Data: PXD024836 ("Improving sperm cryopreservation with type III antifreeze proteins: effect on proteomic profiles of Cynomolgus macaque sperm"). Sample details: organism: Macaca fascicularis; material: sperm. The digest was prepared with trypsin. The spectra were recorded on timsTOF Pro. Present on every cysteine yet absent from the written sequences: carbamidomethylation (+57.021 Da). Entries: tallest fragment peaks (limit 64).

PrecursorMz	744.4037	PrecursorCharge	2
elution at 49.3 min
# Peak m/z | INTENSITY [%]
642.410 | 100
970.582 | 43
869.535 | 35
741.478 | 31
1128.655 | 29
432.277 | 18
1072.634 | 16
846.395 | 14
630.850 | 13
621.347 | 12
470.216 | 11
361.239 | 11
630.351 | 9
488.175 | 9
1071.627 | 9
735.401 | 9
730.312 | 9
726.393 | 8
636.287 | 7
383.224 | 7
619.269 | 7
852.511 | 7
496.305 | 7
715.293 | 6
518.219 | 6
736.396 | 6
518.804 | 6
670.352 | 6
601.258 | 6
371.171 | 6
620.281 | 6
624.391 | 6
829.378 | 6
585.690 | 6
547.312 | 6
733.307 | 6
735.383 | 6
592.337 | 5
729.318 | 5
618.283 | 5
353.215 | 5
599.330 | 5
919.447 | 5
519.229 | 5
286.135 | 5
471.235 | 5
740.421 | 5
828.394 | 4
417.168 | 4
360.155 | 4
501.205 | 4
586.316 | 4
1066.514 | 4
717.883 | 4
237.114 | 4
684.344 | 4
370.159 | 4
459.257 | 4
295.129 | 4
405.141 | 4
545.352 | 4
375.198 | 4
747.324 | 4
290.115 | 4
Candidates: {"LDMGTTQVPLATLK": "99%"}
Mods: none
Chemical formula: C65H114N16O21S
Calculated monoisotopic mass: 1486.8065 Da
Precursor error: -9.2 ppm
Measured neutral mass: 1486.793 Da
Ions assigned:
361.239: y3
432.277: y4
642.410: y6
741.478: y7
869.535: y8
970.582: y9
1071.627: y10
1128.655: y11
630.351: y12++
360.155: b3
518.219: b5
619.269: b6
747.324: b7
846.395: b8
852.511: y8-NH3
621.347: y12-H2O++
601.258: b6-H2O
729.318: b7-H2O
735.401: precursor-H2O++
290.115: internal MGT
383.224: internal PLAT
405.141: internal DMGT
496.305: internal PLATL
630.850: y12++ isotope